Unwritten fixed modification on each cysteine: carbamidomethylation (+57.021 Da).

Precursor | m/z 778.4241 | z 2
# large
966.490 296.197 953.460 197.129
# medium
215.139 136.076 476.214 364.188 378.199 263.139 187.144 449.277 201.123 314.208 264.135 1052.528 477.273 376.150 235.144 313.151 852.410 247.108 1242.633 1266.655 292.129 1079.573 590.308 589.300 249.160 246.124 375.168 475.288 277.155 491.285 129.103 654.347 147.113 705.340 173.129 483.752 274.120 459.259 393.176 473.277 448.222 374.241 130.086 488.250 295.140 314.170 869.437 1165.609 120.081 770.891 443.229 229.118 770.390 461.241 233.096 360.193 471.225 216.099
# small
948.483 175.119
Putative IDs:
- ITVYIPSQYISSGK: confident
PTMs: none
Elemental formula: C72H114N16O22
Precursor error: +2.8 ppm
Explained intensity: 70%
Observed mass: 1554.834 Da
Order not shown by the fragments: I1-T2, S7-Q8, S11-G13
Peak annotations:
ion	m/z
y1-H2O	129.103
y1-NH3	130.086
immonium Y	136.076
y1	147.113
TV-CO internal	173.129
a2	187.144
b2-H2O	197.129
TV internal	201.123
b2	215.139
SQ internal	216.099
VY-CO internal	235.144
YI-CO internal	249.160
VY internal	263.139
YI internal	277.155
PSQ-H2O internal	295.140
b3-H2O	296.197
PSQ internal	313.151
b3	314.208
y4-H2O	360.193
TVY internal	364.188
y4	378.199
a4	449.277
b4-H2O	459.259
YIPS internal	461.241
y5-H2O	473.277
PSQY internal	476.214
b4	477.273
y9^2+	483.752
y5	491.285
PSQYI internal	589.300
y6	654.347
y8-NH3	852.410
y8	869.437
y9-H2O	948.483
y9	966.490
y10	1079.573
y11	1242.633
Likely co-fragmented peptide: QYTLVTFDDTNIK/2 at m/z 779.40, with b2 292.129, y3 374.241, b3 393.176, y4 475.288, y6 705.340, y8 953.460, y9 1052.528, y10 1165.609, y11 1266.655

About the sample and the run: The sample was digested using trypsin. Ion dissociation was performed by HCD.